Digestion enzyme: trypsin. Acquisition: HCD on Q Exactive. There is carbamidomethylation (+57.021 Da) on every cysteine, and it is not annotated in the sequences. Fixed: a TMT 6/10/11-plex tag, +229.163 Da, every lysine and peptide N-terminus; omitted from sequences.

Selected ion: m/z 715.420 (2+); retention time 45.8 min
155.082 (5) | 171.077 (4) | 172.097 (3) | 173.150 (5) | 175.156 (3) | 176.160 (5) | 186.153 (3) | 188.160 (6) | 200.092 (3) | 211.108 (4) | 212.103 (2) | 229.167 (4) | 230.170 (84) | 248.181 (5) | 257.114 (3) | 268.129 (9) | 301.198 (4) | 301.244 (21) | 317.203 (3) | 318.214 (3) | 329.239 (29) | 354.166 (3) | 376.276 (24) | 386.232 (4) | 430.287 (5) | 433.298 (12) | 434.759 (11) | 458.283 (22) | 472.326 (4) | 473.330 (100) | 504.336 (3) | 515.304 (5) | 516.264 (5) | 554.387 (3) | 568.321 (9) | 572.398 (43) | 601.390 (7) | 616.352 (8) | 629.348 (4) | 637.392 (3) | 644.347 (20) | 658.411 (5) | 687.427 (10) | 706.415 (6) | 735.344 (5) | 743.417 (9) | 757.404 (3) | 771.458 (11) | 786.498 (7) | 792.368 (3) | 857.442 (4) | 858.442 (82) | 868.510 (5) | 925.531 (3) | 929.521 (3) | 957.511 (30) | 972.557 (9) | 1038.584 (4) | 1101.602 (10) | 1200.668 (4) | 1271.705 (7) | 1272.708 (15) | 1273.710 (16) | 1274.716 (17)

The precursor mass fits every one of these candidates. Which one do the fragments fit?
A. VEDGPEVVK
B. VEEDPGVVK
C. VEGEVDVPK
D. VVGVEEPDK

Final answer: C, VEGEVDVPK. In terms of matched b and y ions, the counts are 5 for A, 5 for B, 14 for C and 3 for D.

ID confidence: 0.99
What each peak is: cleaved tag (230.170); a1 (301.244); b1 (329.239); y1 (376.276); a2 (430.287); b2 (458.283); y2 (473.330); b3 (515.304); y3-H2O (554.387); y3 (572.398); a4 (616.352); b4 (644.347); y4 (687.427); precursor-H2O^2 (706.415); b5 (743.417); y5 (786.498); b6 (858.442); a7 (929.521); b7 (957.511); y7 (972.557); y8 (1101.602)